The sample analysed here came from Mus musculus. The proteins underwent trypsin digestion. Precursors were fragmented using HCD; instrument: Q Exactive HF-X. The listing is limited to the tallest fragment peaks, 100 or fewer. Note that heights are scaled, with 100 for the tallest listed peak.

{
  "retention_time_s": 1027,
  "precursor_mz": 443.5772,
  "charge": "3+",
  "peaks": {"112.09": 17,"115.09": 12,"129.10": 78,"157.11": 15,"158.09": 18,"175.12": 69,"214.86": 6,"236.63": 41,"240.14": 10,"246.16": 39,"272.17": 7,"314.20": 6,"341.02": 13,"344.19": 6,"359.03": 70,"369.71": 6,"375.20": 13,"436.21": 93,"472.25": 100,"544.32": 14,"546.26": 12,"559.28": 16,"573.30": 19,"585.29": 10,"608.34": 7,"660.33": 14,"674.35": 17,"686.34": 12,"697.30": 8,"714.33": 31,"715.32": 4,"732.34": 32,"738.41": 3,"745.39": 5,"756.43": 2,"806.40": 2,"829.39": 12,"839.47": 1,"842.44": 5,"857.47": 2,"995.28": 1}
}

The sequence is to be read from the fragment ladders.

The neutral mass is 1327.710 Da for the 3+ precursor at m/z 443.5772.

y ions, from the C-terminus, starting at water plus a proton (19.018):
y1 175.12: +156.10 = R
y2 246.16: +71.04 = A
y3 375.20: +129.04 = E
y4 472.25: +97.05 = P
y5 573.30: +101.05 = T
y6 674.35: +101.05 = T
y7 745.39: +71.04 = A
y8 842.44: +97.05 = P
How far from the last y ion to MH+? 486.28 = an unassigned stretch

Here is the b series, read from the N-terminus and starting from a proton (1.007):
b? 756.43: +755.42 = an unassigned stretch
b? 857.47: +101.04 = T

These steps get as far as [gap 486.28]PATTPEAR, leaving the gaps open.

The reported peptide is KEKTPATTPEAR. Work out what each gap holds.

486.28: KEKT, 486.280 by calculation
The peptide's calculated mass is 1327.710 Da.

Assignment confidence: confident
Annotation:
y1 +R	175.12
y2 +A	246.16
y3 +E	375.20
y4 +P	472.25
y4^2	236.63
y5 +T	573.30
y6 +T	674.35
y7 +A	745.39
y8 +P	842.44
b7	756.43
b8 +T	857.47
y1-H2O	157.11
y1-NH3	158.09
b2-H2O	240.14
b7-H2O	738.41
b7-H2O^2	369.71
immonium R-NH3	112.09